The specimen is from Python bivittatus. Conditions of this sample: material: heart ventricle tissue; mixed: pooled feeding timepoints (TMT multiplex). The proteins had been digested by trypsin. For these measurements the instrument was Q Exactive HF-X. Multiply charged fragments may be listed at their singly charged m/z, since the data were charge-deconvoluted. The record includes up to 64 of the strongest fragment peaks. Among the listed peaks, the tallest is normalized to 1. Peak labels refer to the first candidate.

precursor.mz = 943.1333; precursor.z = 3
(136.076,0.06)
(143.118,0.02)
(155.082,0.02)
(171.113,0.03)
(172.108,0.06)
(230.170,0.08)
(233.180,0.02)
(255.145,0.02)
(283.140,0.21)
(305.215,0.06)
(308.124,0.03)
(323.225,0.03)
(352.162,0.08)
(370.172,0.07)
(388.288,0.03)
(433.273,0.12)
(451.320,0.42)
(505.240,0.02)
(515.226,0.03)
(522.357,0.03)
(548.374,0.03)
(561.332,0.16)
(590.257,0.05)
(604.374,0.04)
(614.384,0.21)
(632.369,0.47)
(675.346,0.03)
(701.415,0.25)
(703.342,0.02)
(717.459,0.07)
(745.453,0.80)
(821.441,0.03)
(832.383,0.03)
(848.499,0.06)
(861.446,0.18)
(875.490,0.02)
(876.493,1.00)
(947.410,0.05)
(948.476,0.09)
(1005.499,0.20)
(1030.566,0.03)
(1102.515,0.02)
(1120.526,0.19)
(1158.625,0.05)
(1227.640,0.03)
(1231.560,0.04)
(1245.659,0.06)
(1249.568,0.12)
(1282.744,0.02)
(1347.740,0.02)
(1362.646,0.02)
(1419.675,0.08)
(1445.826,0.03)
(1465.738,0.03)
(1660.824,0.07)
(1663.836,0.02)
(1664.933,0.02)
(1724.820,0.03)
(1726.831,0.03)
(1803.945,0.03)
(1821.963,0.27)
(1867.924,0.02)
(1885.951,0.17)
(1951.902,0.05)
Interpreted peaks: immonium Y 136.076, GL-CO internal 143.118, PG internal 155.082, GL internal 171.113, PGQ internal 283.140, cleaved tag 305.215, SYG internal 308.124, PGQS internal 370.172, b1 433.273, y1 451.320, b2 561.332, PGQSYG internal 590.257, a3 604.374, y2 614.384, b3 632.369, y3 701.415, a4 717.459, b4 745.453, a5 848.499, y4 861.446, b5 876.493, y5 948.476, y6 1005.499, b7 1030.566, y7-H2O 1102.515, y7 1120.526, b8 1158.625, b9-H2O 1227.640, y8-H2O 1231.560, b9 1245.659, y8 1249.568, y9 1362.646, y10 1419.675, b11 1465.738, y15 1951.902
Call: [+304.2071]-QQAIMPGQSYGLEDGSC[+57.0215]SYK[+304.2071] (prob. 99%)
Modified residues: a TMTpro tag on the N-terminus, carbamidomethylation on C17 and a TMTpro tag on K20
Chemical formula: C109[13C]14H193N27[15N]4O40S2
Calculated mass: 2826.3814 Da
Precursor error: -1.2 ppm
Order not shown by the fragments: P6-G7